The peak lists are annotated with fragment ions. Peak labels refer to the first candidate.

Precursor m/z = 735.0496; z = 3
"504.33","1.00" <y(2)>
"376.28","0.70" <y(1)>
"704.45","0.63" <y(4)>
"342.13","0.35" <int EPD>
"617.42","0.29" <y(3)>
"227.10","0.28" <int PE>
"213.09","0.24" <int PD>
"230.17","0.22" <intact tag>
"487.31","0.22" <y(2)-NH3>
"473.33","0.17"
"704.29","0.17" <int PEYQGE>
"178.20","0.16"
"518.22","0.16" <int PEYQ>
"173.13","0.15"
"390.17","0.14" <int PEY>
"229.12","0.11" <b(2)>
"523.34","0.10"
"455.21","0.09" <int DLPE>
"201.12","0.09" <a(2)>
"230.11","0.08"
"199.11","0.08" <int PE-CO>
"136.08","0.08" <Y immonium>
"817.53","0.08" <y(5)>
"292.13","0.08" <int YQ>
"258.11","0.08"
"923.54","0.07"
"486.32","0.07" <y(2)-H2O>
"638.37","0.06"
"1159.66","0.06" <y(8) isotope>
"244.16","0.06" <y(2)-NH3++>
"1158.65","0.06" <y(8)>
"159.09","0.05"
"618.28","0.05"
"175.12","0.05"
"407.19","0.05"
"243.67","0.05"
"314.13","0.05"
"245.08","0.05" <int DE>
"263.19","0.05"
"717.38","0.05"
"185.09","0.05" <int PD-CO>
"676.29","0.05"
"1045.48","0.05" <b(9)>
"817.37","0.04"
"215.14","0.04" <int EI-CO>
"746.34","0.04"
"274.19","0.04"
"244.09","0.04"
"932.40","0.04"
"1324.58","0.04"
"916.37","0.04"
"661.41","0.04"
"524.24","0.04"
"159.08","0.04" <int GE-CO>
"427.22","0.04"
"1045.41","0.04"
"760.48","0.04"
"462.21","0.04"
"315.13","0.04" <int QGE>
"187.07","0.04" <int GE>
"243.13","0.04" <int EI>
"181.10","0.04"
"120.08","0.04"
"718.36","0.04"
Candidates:
- IDLPEYQGEPDEISIQK(+229.16) (prob. 90%)
PTMs: a TMT 6/10/11-plex tag on K17
Theoretical neutral mass: 2202.1259 Da
Matched intensity: 74%
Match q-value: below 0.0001
From protein: Inosine triphosphate pyrophosphatase (Itpa, Q9D892)
Location: 40-56
Neutral mass: 2202.127 Da
Stretches of unproven order: I1-D2, L3-E9, P10-E12

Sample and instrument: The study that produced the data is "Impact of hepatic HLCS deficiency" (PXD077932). Origin (species): Mus musculus. Sample conditions: run type: fraction series; material: liver; genotype: Hlcs floxed; time: 24 h fasted; tmt mix: eGFP-injected control and iCre-injected Hlcs liver knockout; fraction: 23. Proteins were subjected to digestion with trypsin. Measured on Orbitrap Fusion Lumos (HCD).